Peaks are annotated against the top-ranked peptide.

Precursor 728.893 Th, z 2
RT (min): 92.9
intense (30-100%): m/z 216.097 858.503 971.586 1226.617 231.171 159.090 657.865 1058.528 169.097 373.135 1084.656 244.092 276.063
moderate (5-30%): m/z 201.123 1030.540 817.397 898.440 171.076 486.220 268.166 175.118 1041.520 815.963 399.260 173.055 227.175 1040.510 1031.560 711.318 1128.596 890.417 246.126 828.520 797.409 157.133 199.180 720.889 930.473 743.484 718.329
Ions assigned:
m/z 743.484: y6
m/z 858.503: y7
m/z 971.586: y8
m/z 173.055: b2
m/z 244.092: b3
m/z 373.135: b4
m/z 486.220: b5
m/z 216.097: a3
Candidate: DGAELLDDIVIRK
ID confidence: probable, 90%
PTMs: none; Formula: C63H109N17O22; Monoisotopic mass: 1455.7933 Da; Intensity explained: 30%; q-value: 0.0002; Residues whose order the peaks leave open: D1-G2, D8-K13

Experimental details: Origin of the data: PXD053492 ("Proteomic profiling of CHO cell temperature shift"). The origin of the sample is Cricetulus griseus. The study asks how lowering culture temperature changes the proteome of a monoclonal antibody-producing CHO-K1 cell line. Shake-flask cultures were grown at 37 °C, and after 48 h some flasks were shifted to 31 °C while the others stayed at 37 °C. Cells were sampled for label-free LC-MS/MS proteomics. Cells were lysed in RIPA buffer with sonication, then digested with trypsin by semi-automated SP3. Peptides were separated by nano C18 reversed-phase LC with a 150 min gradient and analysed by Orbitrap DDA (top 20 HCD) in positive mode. Sample conditions: strain: CHO-K1 (monoclonal antibody producing); material: cells; medium: SFM-II; treatment: temperature shift to 31 °C. The proteins underwent trypsin digestion. Fragmentation: HCD; instrument: Orbitrap Eclipse.